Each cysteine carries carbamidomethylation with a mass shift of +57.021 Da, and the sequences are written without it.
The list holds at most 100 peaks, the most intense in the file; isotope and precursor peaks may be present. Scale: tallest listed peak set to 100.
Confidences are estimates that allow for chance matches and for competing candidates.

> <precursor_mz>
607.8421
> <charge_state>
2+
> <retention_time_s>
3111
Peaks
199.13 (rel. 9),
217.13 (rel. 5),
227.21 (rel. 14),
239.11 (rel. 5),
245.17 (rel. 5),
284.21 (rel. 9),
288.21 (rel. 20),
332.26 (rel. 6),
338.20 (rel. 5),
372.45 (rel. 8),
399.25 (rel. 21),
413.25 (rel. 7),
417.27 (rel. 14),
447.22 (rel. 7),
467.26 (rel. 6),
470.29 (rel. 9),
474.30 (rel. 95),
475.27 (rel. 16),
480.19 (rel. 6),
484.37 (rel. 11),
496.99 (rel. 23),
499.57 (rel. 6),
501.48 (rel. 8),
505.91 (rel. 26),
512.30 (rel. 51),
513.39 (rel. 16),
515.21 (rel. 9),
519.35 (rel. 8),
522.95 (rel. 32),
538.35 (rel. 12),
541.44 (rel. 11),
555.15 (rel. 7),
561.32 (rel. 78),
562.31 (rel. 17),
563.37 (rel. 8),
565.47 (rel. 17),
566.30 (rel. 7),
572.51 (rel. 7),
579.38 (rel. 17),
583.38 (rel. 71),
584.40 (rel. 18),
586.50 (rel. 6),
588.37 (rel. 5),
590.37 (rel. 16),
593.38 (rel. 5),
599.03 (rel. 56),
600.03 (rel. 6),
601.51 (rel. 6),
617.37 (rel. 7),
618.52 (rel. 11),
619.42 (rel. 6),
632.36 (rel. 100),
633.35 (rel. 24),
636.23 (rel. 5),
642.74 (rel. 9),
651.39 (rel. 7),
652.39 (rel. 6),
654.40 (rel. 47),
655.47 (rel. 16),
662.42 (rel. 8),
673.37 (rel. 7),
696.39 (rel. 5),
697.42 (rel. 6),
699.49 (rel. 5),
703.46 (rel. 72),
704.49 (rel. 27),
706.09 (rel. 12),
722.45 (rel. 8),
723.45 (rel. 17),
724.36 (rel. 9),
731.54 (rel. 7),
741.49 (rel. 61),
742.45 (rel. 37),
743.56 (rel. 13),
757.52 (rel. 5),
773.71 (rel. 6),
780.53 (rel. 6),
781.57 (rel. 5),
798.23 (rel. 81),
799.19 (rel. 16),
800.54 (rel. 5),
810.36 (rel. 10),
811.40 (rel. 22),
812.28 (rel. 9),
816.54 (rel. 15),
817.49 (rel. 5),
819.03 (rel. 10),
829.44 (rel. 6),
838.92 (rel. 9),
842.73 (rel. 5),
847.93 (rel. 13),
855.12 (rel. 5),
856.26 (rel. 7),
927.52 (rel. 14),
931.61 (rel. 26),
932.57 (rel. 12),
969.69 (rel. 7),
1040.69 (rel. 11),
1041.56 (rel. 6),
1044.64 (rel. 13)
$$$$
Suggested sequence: AVLDLAASGELR (confidence 99%)
Molecular formula: C52H91N15O18 | Mass error: +2.5 ppm | Intensity explained: 62% | Backbone bonds with an ion: 10 of 11 | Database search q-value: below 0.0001 | Precursor neutral mass: 1213.670 Da
Peaks accounted for: 632.36 y6 | 474.30 y4 | 561.32 y5 | 703.46 y7 | 583.38 b6 | 741.49 b8 | 599.03 prec-H2O++ | 512.30 b5 | 654.40 b7 | 742.45 b8 isotope | 522.95 y10++ | 704.49 y7 isotope | 931.61 y9 | 633.35 y6 isotope | 399.25 b4 | 288.21 y2 | 584.40 b6 isotope | 562.31 y5 isotope | 723.45 b8-H2O | 655.47 b7 isotope | 513.39 b5 isotope | 475.27 y4 isotope | 816.54 y8 | 927.52 b10 | 417.27 y3 | 1044.64 y10 | 932.57 y9 isotope | 484.37 a5 | 1040.69 b11 | 724.36 b8-H2O isotope | 284.21 b3 | 1041.56 b11 isotope | 780.53 b9-H2O | 817.49 y8 isotope

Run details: The specimen is from Cutibacterium granulosum DSM 20700. For digestion, trypsin was used. Instrument: Orbitrap Fusion Lumos, CID. Expect fragment mass errors of up to 0.5 m/z.